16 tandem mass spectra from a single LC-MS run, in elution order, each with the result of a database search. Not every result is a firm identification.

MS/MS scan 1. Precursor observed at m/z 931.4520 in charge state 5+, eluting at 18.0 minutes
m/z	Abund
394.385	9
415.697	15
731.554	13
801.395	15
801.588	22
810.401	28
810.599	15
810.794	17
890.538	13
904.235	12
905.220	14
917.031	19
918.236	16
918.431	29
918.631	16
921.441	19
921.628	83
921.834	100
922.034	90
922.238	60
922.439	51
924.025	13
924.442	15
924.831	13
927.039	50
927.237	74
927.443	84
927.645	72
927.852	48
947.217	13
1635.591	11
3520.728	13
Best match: no peptide assigned
Neutral mass: 4652.224 Da

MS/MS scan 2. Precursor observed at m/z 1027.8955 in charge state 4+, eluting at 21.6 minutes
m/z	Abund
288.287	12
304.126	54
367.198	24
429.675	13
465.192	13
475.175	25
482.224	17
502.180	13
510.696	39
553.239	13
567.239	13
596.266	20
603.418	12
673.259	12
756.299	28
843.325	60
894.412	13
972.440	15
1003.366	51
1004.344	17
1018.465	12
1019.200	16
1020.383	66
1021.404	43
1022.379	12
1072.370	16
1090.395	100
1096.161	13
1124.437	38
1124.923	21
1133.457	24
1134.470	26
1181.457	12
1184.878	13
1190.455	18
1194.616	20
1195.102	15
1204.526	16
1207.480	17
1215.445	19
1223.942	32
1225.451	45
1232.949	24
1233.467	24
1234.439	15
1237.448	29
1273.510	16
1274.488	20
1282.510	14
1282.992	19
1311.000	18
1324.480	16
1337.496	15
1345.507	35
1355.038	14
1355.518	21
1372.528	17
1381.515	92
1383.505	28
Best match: no reliable match
Neutral mass: 4107.553 Da

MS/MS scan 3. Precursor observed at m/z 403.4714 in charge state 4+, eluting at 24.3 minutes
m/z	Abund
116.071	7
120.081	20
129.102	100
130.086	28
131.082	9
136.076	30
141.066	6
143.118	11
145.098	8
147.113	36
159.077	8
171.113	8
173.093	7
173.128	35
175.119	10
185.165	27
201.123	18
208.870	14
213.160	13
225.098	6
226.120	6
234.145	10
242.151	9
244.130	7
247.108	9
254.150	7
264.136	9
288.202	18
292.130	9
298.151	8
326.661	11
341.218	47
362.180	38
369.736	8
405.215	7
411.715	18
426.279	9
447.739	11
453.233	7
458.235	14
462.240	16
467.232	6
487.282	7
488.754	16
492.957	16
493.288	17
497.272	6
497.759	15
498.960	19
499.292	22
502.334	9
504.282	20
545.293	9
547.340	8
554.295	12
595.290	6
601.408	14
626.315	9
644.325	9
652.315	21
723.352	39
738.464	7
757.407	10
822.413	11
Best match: VIQYLATVAGHSHSK
Confidence in the match: very strong
Other contenders: -
Mods: none
Monoisotopic mass: 1609.8576 Da
Error: -0.7 ppm
Backbone bonds with an ion: 12 of 14
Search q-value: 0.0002
Neutral mass: 1609.856 Da
Order not shown by the fragments: V1-I2, S12-H13
Assigned peaks:
129.10 → y1-H2O
130.09 → y1-NH3
136.08 → imm. Y
143.12 → int(VA-CO)
145.10 → int(AT-CO)
147.11 → y1
171.11 → int(VA)
173.09 → int(AT)
173.13 → int(TV-CO)
185.17 → a2
201.12 → int(TV)
213.16 → b2
225.10 → int(HS)
234.15 → y2
242.15 → int(IQ)
264.14 → int(QY-CO)
292.13 → int(QY)
298.15 → y5++
326.66 → y6++
341.22 → b3
362.18 → y7++
405.22 → int(IQY)
411.72 → y8++
453.23 → y9-H2O++
458.24 → y4
462.24 → y9++
488.75 → y10-H2O++
497.76 → y10++
504.28 → b4
545.29 → y11-H2O++
554.30 → y11++
595.29 → y5
652.32 → y6
723.35 → y7
822.41 → y8

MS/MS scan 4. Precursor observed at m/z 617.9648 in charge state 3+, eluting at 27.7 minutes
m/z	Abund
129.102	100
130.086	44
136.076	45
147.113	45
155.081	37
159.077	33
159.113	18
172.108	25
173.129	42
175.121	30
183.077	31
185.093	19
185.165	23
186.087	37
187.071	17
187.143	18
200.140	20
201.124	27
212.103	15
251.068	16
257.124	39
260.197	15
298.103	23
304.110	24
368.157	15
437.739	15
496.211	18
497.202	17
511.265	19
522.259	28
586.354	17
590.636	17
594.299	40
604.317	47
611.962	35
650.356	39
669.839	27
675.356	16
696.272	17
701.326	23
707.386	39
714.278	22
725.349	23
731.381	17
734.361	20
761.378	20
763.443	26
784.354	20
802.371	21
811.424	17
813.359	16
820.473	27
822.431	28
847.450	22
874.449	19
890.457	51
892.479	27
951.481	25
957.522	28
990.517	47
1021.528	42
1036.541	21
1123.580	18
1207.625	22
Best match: QAGQEMSVEEIKDM(ox)IK
Confidence in the match: very strong
Other contenders: -
Mods: oxidation on M14
Monoisotopic mass: 1850.8754 Da
Error: -1.5 ppm
Backbone bonds with an ion: 11 of 15
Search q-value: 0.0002
Neutral mass: 1850.873 Da
Order not shown by the fragments: Q1-G3, S7-V8, D13-M14
Assigned peaks:
129.10 → y1-H2O
130.09 → y1-NH3
147.11 → y1
172.11 → a2
183.08 → b2-NH3
257.12 → b3
260.20 → y2
368.16 → b4-NH3
437.74 → y7-H2O++
496.21 → b5-H2O
497.20 → b5-NH3
511.27 → y8++
522.26 → y4
586.35 → y5-CH4SO
604.32 → y10++
611.96 → parent-H2O+++
650.36 → y5
669.84 → y11++
725.35 → y12-H2O++
734.36 → y12++
763.44 → y6
813.36 → b8-H2O
892.48 → y7
957.52 → y8-CH4SO
1021.53 → y8
1207.63 → y10

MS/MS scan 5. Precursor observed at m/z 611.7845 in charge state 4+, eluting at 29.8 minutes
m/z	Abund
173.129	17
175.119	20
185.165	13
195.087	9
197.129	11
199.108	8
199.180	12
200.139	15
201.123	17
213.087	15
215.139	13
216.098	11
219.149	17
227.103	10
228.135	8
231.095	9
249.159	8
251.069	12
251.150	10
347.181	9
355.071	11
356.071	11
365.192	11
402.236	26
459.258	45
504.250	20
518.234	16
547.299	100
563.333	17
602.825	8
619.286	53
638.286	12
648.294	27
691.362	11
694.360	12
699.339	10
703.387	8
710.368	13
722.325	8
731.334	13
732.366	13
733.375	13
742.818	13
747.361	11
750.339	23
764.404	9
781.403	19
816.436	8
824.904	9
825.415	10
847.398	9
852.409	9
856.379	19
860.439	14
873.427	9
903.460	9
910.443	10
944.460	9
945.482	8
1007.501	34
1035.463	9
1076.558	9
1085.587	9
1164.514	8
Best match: no peptide assigned
Neutral mass: 2443.109 Da

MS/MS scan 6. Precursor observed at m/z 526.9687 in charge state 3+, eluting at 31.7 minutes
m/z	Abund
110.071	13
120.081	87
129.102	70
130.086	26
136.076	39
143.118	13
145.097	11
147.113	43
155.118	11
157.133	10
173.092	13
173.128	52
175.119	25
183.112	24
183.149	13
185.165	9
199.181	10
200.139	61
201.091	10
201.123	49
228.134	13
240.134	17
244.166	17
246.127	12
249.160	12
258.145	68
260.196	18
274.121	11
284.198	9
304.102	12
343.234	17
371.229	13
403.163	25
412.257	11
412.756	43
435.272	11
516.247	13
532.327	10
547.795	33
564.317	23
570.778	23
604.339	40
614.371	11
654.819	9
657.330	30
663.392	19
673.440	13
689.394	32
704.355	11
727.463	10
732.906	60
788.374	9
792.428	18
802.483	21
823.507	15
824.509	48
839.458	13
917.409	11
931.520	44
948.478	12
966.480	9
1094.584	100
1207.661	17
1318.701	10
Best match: ISGLIYEETRGVLK with an M+1 precursor
Confidence in the match: strong
Other contenders: -
Mods: none
Monoisotopic mass: 1576.8825 Da
Backbone bonds with an ion: 10 of 13
Neutral mass: 1577.884 Da (M+1 peak)
Order not shown by the fragments: T9-V12
Assigned peaks:
129.10 → y1-H2O
130.09 → y1-NH3
136.08 → imm. Y
147.11 → y1
173.13 → a2
183.11 → b2-H2O
201.12 → b2
240.13 → b3-H2O
258.15 → b3
260.20 → y2
284.20 → int(GLI)
343.23 → a4
371.23 → b4
547.80 → y9++
604.34 → y10++
673.44 → y6
689.39 → y12++
732.91 → y13++
802.48 → y7
931.52 → y8
1094.58 → y9
1207.66 → y10
1318.70 → b12

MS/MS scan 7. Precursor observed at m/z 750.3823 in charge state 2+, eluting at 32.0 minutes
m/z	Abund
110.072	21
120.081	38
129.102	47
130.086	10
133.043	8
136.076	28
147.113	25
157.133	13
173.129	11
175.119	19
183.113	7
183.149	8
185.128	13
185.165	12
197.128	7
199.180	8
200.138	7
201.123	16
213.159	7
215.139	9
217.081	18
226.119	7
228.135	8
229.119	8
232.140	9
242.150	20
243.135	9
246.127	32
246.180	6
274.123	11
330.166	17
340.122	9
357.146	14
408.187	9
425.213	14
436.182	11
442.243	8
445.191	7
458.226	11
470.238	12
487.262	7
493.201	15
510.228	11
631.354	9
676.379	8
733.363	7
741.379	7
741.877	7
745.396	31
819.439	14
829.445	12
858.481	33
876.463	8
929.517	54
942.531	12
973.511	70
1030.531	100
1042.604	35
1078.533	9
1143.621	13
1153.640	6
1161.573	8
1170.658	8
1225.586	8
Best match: AGNNLGPGPFSAIER
Confidence in the match: strong
Other contenders: -
Mods: none
Monoisotopic mass: 1498.7528 Da
Error: -1.9 ppm
Backbone bonds with an ion: 6 of 14
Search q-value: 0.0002
Neutral mass: 1498.750 Da
Order not shown by the fragments: A1-N4, P9-E14
Assigned peaks:
120.08 → imm. F
175.12 → y1
340.12 → b4-NH3
442.24 → a5
470.24 → b5
487.26 → y9++
510.23 → b6-NH3
741.38 → parent-H2O++
741.88 → parent-NH3++
819.44 → y7
876.46 → y8
973.51 → y9
1030.53 → y10
1143.62 → y11
Probable second peptide in the scan: TDLQLALNTAQVGR/2 at m/z 750.41, with b2 217.08, y2 232.14, b3 330.17, b4 458.23, y6 631.35, y7 745.40, y8 858.48, y9 929.52, y10 1042.60, y11 1170.66

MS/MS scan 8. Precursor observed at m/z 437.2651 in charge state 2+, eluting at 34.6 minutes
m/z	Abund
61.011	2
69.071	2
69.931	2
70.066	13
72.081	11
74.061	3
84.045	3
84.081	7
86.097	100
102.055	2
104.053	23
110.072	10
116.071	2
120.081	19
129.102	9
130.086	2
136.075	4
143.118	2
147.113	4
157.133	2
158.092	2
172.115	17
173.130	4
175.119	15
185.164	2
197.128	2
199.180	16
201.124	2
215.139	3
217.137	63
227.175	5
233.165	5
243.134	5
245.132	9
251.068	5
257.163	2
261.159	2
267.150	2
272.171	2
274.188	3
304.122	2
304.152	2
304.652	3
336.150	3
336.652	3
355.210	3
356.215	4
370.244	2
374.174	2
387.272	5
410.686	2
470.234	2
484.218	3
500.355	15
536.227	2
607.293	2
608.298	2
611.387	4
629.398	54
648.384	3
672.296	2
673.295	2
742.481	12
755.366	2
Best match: MIELLVR
Confidence in the match: very strong
Other contenders: -
Mods: none
Monoisotopic mass: 872.5154 Da
Error: +0.3 ppm
Backbone bonds with an ion: 6 of 6
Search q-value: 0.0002
Neutral mass: 872.516 Da
Order not shown by the fragments: none
Assigned peaks:
72.08 → imm. V
84.05 → imm. E-H2O
86.10 → imm. L/I
102.06 → imm. E
104.05 → imm. M
158.09 → y1-NH3
175.12 → y1
199.18 → int(LL-CO)
215.14 → int(IE-CO)
217.14 → a2
227.18 → int(LL)
243.13 → int(IE)
245.13 → b2
257.16 → y2-NH3
274.19 → y2
356.22 → int(IEL)
370.24 → y3-NH3
374.17 → b3
387.27 → y3
500.36 → y4
611.39 → y5-H2O
629.40 → y5
742.48 → y6

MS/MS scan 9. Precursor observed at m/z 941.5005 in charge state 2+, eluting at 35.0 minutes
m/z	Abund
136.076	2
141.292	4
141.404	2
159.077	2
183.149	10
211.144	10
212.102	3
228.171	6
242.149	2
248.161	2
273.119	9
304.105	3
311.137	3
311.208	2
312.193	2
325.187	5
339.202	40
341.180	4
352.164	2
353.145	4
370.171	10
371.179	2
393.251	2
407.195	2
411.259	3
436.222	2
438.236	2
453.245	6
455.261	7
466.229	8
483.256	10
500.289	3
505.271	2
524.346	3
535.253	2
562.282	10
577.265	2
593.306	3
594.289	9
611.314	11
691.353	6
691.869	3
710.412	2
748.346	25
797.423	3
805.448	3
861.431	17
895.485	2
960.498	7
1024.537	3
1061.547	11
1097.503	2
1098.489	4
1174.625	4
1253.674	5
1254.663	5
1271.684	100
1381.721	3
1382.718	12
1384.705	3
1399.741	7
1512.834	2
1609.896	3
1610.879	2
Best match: SANPLQPITVIGEGQETK
Confidence in the match: very strong
Other contenders: -
Mods: none
Monoisotopic mass: 1880.9844 Da
Error: +1.1 ppm
Backbone bonds with an ion: 12 of 17
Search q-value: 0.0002
Neutral mass: 1880.986 Da
Order not shown by the fragments: S1-A2, G12-E13, G14-E16, T17-K18
Assigned peaks:
159.08 → b2
183.15 → int(PL-CO)
211.14 → int(PL)
212.10 → int(NP)
242.15 → int(LQ)
248.16 → y2
273.12 → b3
312.19 → int(PIT)
325.19 → int(NPL)
339.20 → int(PLQ)
352.16 → b4-H2O
353.15 → b4-NH3
370.17 → b4
411.26 → int(PITV)
453.25 → int(NPLQ)
455.26 → a5
466.23 → b5-NH3
483.26 → b5
524.35 → int(PITVI)
562.28 → y5
593.31 → b6-H2O
594.29 → b6-NH3
611.31 → b6
691.87 → y13-NH3++
748.35 → y7
805.45 → y15++
861.43 → y8
960.50 → y9
1061.55 → y10
1174.63 → y11
1253.67 → y12-H2O
1254.66 → y12-NH3
1271.68 → y12
1381.72 → y13-H2O
1382.72 → y13-NH3
1399.74 → y13
1512.83 → y14
1609.90 → y15

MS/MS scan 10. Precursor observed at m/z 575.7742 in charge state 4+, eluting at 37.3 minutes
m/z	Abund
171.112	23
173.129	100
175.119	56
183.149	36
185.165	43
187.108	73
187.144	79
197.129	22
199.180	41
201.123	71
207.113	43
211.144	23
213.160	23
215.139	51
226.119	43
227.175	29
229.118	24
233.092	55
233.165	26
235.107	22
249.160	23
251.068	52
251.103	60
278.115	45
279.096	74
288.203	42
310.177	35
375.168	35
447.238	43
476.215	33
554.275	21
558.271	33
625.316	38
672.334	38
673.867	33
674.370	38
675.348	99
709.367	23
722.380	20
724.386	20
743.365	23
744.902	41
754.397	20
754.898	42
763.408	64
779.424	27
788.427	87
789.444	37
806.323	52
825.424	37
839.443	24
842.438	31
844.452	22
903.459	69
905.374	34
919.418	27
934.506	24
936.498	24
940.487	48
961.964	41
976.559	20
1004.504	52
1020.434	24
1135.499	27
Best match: YDVGGGEKFDDLTDLVEHYK
Confidence in the match: strong
Other contenders: -
Mods: none
Monoisotopic mass: 2299.0645 Da
Error: +1.4 ppm
Backbone bonds with an ion: 8 of 19
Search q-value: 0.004
Neutral mass: 2299.068 Da
Order not shown by the fragments: Y1-D2, G4-L12, V16-E17, Y19-K20
Assigned peaks:
251.10 → a2
279.10 → b2
310.18 → y2
447.24 → y3
558.27 → y4-H2O
675.35 → y5
788.43 → y6
903.46 → y7
961.96 → y17++
1004.50 → y8

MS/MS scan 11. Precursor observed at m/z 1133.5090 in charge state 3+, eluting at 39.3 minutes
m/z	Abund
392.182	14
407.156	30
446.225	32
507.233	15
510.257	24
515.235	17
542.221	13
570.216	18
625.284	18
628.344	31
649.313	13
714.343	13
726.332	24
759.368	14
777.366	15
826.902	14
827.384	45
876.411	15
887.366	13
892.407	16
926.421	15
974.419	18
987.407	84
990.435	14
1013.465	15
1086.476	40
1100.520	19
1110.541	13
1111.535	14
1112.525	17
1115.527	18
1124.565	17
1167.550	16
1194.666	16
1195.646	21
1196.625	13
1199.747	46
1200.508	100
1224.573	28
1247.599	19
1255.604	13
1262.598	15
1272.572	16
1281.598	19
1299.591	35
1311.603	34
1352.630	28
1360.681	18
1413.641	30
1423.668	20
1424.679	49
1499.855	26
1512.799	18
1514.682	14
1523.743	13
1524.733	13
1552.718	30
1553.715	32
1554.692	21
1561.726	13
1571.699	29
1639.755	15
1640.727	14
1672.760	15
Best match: unknown
Neutral mass: 3397.505 Da

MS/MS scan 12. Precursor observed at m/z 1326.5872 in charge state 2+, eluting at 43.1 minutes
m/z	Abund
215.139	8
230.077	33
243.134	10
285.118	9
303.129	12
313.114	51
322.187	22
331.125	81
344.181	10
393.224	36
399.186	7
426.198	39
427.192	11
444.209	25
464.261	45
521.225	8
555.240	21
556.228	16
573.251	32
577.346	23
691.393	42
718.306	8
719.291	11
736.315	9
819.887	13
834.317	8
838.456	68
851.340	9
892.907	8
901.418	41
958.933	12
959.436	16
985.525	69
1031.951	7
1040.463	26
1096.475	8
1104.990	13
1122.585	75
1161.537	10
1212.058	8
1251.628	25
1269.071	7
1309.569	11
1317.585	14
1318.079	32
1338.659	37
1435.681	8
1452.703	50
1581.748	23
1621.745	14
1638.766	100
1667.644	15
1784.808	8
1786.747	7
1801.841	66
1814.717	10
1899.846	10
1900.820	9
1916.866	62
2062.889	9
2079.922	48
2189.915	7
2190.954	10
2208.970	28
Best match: DNTLEYDYGENSEHFFNLAAFR
Confidence in the match: very strong
Other contenders: -
Mods: none
Monoisotopic mass: 2651.1565 Da
Error: +1.3 ppm
Backbone bonds with an ion: 20 of 21
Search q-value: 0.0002
Neutral mass: 2651.160 Da
Order not shown by the fragments: F21-R22
Assigned peaks:
215.14 → int(TL)
230.08 → b2
243.13 → int(LE)
303.13 → a3
313.11 → b3-H2O
322.19 → y2
331.13 → b3
344.18 → int(TLE)
393.22 → y3
426.20 → b4-H2O
444.21 → b4
464.26 → y4
521.23 → int(LEYD)
555.24 → b5-H2O
556.23 → b5-NH3
573.25 → b5
577.35 → y5
691.39 → y6
718.31 → b6-H2O
719.29 → b6-NH3
736.32 → b6
819.89 → y14++
838.46 → y7
851.34 → b7
892.91 → y15-NH3++
901.42 → y15++
958.93 → y16++
959.44 → y16++ iso1
985.53 → y8
1031.95 → y17-NH3++
1040.46 → y17++
1096.48 → y18-NH3++
1104.99 → y18++
1122.59 → y9
1161.54 → y19++
1212.06 → y20++
1251.63 → y10
1269.07 → y21++
1317.59 → parent-H2O++
1318.08 → parent-NH3++
1338.66 → y11
1435.68 → y12-NH3
1452.70 → y12
1581.75 → y13
1621.75 → y14-NH3
1638.77 → y14
1667.64 → b14
1784.81 → y15-NH3
1801.84 → y15
1814.72 → b15
1899.85 → y16-NH3
1916.87 → y16
2062.89 → y17-NH3
2079.92 → y17
2190.95 → y18-H2O
2208.97 → y18

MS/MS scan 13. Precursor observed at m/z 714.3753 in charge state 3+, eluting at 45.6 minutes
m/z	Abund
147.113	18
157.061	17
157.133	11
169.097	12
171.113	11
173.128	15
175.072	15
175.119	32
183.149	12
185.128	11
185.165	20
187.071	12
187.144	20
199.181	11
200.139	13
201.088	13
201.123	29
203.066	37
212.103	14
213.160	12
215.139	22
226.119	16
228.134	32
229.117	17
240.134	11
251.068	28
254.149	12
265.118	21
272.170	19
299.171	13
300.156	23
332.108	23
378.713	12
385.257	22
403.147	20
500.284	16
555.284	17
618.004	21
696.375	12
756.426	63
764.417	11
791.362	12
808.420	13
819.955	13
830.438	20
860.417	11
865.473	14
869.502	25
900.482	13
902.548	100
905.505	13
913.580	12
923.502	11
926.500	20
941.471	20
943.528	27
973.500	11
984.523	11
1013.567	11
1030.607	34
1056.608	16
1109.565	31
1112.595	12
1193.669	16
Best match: GGLNAIDKLM(ox)QDLPELLER
Confidence in the match: strong
Other contenders: -
Mods: oxidation on M10
Monoisotopic mass: 2140.1198 Da
Error: -7.3 ppm
Backbone bonds with an ion: 8 of 18
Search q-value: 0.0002
Neutral mass: 2140.104 Da
Order not shown by the fragments: G1-L3, A5-I6, D7-M10, P14-E18
Assigned peaks:
175.12 → y1
200.14 → a3
228.13 → b3
378.71 → y6++
756.43 → y6
808.42 → y13++
865.47 → b9-NH3
869.50 → y7
900.48 → y15++
984.52 → y8
1112.60 → y9

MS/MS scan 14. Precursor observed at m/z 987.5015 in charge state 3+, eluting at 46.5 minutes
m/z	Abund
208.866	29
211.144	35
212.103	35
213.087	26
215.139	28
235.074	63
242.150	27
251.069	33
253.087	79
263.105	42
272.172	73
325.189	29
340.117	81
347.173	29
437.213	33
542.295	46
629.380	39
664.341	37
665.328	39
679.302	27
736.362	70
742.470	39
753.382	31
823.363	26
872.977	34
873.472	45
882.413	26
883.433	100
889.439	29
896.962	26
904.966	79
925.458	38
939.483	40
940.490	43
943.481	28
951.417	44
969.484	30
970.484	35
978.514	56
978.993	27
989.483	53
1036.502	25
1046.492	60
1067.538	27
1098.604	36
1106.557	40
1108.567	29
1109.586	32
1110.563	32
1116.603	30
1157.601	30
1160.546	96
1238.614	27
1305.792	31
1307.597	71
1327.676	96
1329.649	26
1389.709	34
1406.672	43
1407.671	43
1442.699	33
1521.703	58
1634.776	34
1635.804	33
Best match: EGVAWVTFDFPPVNVQGKPM(ox)LDDLNR
Confidence in the match: weak
Other contenders: -
Neutral mass: 2959.483 Da
Assigned peaks:
904.97 → y16++
969.48 → y17-H2O++
978.51 → y17++
989.48 → y8
1108.57 → b20++
1327.68 → b24-H2O++
1329.65 → y23-NH3++

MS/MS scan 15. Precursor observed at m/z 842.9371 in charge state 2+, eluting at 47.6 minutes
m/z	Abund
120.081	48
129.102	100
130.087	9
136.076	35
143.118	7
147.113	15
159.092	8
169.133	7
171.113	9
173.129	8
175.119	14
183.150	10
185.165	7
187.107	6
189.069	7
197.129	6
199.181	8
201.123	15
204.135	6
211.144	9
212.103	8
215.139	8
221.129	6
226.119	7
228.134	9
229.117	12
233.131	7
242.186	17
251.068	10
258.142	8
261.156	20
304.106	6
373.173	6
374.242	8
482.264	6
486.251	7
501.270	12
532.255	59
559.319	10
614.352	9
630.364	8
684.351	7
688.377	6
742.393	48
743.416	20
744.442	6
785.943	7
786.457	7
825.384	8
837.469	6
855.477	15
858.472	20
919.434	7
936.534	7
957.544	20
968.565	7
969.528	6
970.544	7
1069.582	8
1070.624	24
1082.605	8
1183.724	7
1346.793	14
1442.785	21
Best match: GMIDWNLLPLPC(cam)QK
Confidence in the match: strong
Other contenders: -
Mods: carbamidomethylation on C12
Monoisotopic mass: 1683.8477 Da
Error: +7.1 ppm
Backbone bonds with an ion: 7 of 13
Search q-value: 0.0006
Neutral mass: 1683.860 Da
Order not shown by the fragments: G1-M2, I3-W5, P9-L10, P11-Q13
Assigned peaks:
129.10 → y1-H2O
130.09 → y1-NH3
147.11 → y1
159.09 → imm. W
189.07 → b2
258.14 → y2-NH3
532.26 → y4
742.39 → y6
855.48 → y7
968.57 → y8
1082.61 → y9

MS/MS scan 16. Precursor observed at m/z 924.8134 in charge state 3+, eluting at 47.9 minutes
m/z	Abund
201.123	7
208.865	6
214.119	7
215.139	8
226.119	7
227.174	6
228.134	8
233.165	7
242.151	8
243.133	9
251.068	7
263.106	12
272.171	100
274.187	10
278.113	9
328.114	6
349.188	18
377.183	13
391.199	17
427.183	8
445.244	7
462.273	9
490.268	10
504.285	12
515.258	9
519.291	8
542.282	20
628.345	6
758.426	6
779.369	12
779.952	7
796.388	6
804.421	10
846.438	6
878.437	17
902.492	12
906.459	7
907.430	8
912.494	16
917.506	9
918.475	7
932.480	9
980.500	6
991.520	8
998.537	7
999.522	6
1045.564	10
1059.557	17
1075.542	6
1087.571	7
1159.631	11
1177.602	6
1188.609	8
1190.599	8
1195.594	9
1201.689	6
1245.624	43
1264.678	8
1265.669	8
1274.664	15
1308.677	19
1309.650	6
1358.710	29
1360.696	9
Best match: AQNSFQTPGAVAVNIDGSLTEAIVDVR
Confidence in the match: weak
Other contenders: -
Neutral mass: 2771.418 Da
Assigned peaks:
274.19 → y2
902.49 → y8
912.49 → y18-H2O++
998.54 → y20++
1159.63 → y11
1274.66 → y12

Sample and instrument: Organism: Pocillopora acuta. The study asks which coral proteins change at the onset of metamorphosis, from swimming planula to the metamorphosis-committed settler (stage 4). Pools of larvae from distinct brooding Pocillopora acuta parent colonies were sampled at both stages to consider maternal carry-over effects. Recorded for this sample: material: whole larvae (pool of 10); time: planula larva. Proteolysis: trypsin. Acquisition: HCD on Q Exactive HF.